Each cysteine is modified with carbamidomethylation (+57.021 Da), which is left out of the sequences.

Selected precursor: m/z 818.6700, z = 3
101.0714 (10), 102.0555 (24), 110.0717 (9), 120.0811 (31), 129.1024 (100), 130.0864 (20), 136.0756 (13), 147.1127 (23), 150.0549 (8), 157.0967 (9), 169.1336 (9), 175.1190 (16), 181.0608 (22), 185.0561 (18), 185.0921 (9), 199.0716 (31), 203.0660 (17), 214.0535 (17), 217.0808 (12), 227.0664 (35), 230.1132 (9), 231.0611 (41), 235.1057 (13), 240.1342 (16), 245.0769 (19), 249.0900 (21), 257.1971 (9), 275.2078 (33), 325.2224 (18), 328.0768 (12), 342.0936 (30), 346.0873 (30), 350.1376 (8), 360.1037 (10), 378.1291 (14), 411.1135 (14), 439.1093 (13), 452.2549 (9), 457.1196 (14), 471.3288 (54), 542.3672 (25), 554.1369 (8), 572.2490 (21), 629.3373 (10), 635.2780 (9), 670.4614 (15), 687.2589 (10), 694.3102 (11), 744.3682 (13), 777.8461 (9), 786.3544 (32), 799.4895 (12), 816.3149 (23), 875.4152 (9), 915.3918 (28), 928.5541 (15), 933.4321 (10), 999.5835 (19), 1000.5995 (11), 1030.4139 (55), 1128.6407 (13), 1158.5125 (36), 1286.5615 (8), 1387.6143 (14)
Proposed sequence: EDDDDDDFDDEEAEEKAPVKK
Match probability: 0.99
Mods: none | Precursor mass error: +0.2 ppm | Explained intensity: 47% | Backbone bonds with an ion: 12 of 20 | Protein: Nucleophosmin (NPM1, P06748) | Position in protein: 174-194 | Residues whose order the peaks leave open: E1-D2, D7-F8, P18-V19
Interpreted peaks:
147.1127: y1
275.2078: y2
471.3288: y4
542.3672: y5
670.4614: y6
928.5541: y8
999.5835: y9
629.3373: y11++
744.3682: y13++
875.4152: y15++
245.0769: b2
360.1037: b3
129.1024: y1-H2O
130.0864: y1-NH3
257.1971: y2-H2O
227.0664: b2-H2O
342.0936: b3-H2O
457.1196: b4-H2O
102.0555: a1
217.0808: a2
325.2224: PVK internal
346.0873: DDD internal
378.1291: DDF internal
120.0811: Imm-F

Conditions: organism=Homo sapiens. Conditions of this sample: strain: HUVEC (primary human umbilical vein endothelial cells); material: endothelial cells; treatment: interleukin 1-beta; extract: nuclear protein fraction; method: label-free DDA, Q Exactive. Fragmentation method: HCD.